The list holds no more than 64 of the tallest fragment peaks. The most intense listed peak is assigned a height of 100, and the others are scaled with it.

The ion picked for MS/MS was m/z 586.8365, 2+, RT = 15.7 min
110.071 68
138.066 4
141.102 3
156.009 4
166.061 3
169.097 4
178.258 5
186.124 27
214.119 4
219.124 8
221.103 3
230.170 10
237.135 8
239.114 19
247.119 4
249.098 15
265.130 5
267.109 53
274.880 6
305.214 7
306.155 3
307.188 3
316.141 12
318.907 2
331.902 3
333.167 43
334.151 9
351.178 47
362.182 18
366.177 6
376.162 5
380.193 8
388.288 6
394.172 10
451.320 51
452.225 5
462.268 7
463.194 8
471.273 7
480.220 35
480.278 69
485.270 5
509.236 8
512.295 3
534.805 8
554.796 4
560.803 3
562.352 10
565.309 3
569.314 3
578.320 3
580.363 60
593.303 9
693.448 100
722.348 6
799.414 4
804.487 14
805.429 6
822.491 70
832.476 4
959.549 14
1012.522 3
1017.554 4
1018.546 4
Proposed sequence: NVHELEK(+304.21)
Confidence: 0.98
PTMs: a TMTpro tag on K7
Elemental formula: C45[13C]7H86N12[15N]2O16
Monoisotopic mass: 1171.6522 Da
Precursor error: +5.3 ppm
Share of listed intensity explained: 83%
Backbone bonds with an ion: 5 of 6
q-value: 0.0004
Precursor neutral mass: 1171.658 Da
Residues whose order the peaks leave open: N1-V2
Peak annotations:
110.071 68 immonium H
138.066 4 ?
141.102 3 ?
156.009 4 ?
166.061 3 ?
169.097 4 ?
178.258 5 ?
186.124 27 a2
214.119 4 b2
219.124 8 ?
221.103 3 ?
230.170 10 ?
237.135 8 internal VH
239.114 19 internal HE-CO
247.119 4 ?
249.098 15 internal HE-H2O
265.130 5 ?
267.109 53 internal HE
274.880 6 ?
305.214 7 intact tag
306.155 3 ?
307.188 3 ?
316.141 12 ?
318.907 2 ?
331.902 3 ?
333.167 43 b3-H2O
334.151 9 b3-NH3
351.178 47 b3
362.182 18 internal HEL-H2O
366.177 6 internal VHE
376.162 5 ?
380.193 8 internal HEL
388.288 6 ?
394.172 10 ?
451.320 51 y1
452.225 5 a4
462.268 7 ?
463.194 8 b4-NH3
471.273 7 y5-H2O^2
480.220 35 b4
480.278 69 y5^2
485.270 5 ?
509.236 8 internal HELE
512.295 3 ?
534.805 8 ?
554.796 4 ?
560.803 3 ?
562.352 10 y2-H2O
565.309 3 a5
569.314 3 ?
578.320 3 precursor-NH3^2
580.363 60 y2
593.303 9 b5
693.448 100 y3
722.348 6 b6
799.414 4 ?
804.487 14 y4-H2O
805.429 6 ?
822.491 70 y4
832.476 4 ?
959.549 14 y5
1012.522 3 ?
1017.554 4 ?
1018.546 4 ?

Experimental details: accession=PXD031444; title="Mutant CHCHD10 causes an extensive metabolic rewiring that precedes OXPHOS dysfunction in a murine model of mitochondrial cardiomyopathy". Sampled organism(s): Mus musculus. Experimental condition: material: heart. The proteins underwent trypsin digestion. Fragment spectra were generated by HCD and measured on Orbitrap Fusion Lumos.